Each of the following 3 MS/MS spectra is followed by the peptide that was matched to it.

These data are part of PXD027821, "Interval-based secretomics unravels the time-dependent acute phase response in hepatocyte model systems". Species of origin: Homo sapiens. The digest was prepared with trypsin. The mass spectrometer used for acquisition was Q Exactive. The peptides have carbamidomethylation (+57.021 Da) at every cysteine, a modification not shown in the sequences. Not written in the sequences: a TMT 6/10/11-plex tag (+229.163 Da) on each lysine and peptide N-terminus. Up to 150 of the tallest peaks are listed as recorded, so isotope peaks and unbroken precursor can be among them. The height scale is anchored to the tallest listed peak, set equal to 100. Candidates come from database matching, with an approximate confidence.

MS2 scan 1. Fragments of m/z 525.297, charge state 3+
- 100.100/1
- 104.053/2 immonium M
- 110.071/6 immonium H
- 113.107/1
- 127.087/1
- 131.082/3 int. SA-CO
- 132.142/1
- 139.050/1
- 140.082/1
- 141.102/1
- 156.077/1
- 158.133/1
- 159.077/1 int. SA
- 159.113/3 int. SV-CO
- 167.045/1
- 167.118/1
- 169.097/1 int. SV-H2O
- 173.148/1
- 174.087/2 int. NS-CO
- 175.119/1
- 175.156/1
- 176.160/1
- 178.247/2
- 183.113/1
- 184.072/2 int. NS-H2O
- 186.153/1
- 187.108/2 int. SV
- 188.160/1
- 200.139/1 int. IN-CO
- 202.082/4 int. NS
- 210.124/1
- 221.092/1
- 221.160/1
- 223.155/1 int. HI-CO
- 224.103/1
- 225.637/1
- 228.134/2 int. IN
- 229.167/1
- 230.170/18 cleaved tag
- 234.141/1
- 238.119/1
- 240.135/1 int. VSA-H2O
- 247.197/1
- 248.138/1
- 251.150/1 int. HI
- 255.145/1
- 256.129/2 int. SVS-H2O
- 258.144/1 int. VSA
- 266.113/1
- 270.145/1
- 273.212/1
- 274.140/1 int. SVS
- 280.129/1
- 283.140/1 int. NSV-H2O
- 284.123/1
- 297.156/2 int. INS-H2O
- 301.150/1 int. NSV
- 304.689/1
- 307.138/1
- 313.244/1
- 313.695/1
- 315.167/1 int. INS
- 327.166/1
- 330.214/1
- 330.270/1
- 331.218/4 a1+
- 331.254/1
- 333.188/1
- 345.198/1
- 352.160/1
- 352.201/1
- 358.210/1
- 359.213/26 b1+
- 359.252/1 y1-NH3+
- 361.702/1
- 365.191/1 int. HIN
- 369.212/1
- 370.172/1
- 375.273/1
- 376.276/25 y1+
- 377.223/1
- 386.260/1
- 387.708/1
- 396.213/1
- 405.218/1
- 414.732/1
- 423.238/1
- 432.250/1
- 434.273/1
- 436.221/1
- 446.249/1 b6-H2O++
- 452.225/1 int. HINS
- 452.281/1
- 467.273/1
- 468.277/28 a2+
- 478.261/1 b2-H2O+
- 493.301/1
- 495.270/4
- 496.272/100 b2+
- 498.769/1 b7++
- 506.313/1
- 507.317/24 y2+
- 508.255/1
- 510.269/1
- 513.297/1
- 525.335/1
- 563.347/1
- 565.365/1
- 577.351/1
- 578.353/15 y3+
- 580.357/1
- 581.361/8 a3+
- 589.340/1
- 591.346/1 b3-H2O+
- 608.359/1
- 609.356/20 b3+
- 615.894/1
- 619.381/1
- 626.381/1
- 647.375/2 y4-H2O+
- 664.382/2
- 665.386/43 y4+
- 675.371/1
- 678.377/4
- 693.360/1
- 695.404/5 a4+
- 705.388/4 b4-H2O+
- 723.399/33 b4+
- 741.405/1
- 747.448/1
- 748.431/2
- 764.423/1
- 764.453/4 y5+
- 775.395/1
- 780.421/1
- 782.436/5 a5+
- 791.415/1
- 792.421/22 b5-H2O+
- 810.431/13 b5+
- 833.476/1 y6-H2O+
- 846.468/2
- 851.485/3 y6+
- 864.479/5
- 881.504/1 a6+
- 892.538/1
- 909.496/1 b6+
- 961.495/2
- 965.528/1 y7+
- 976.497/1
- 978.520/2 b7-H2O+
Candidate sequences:
#1 EHINSVSAMK [99%]
Monoisotopic mass: 1572.8700 Da
Protein: Cytoplasmic dynein 1 heavy chain 1 (DYNC1H1, Q14204)

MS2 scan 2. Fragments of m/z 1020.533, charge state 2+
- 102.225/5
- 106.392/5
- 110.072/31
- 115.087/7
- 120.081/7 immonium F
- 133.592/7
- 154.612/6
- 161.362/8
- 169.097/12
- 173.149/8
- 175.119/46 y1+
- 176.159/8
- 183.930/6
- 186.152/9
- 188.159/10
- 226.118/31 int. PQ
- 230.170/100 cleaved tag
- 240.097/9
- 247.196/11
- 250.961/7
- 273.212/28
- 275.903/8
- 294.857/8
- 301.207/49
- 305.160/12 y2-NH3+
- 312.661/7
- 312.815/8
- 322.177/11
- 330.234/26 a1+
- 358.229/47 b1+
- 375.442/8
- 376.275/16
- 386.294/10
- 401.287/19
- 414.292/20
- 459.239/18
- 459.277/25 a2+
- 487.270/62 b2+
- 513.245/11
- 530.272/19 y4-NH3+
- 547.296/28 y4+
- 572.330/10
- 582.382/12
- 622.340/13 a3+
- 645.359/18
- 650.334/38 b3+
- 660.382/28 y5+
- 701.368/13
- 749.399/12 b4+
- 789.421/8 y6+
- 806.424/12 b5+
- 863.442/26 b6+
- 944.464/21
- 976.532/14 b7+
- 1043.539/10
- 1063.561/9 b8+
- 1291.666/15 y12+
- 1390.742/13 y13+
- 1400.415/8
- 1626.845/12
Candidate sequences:
#1 QEYVGGLSTSEIPQFR [99%]
Monoisotopic mass: 2039.0527 Da
Protein: Dihydropyrimidine dehydrogenase [NADP(+)] (DPYD, Q12882)

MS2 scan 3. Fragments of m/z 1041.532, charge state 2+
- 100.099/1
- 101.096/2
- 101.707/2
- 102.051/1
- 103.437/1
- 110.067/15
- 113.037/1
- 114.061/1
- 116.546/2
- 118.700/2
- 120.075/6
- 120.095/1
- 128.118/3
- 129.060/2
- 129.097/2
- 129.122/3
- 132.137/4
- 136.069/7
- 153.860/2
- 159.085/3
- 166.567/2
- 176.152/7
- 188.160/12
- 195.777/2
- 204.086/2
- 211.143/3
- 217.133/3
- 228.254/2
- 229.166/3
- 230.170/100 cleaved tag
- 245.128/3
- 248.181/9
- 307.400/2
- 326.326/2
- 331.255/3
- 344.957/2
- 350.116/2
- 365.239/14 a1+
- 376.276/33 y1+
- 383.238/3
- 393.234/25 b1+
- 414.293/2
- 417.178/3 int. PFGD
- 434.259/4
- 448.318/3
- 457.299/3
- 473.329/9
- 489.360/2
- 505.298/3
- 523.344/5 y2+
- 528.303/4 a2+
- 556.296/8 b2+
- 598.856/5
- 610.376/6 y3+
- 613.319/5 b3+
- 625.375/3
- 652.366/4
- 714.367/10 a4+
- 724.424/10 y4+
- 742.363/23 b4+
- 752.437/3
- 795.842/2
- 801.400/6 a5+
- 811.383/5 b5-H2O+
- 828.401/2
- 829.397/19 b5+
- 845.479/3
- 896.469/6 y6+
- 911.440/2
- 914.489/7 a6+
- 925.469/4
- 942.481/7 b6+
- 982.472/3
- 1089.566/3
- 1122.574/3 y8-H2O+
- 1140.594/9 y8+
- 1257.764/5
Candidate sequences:
#1 YYGESLPFGDNSFK [99%]
Monoisotopic mass: 2081.0512 Da
Protein: Lysosomal Pro-X carboxypeptidase (PRCP, P42785)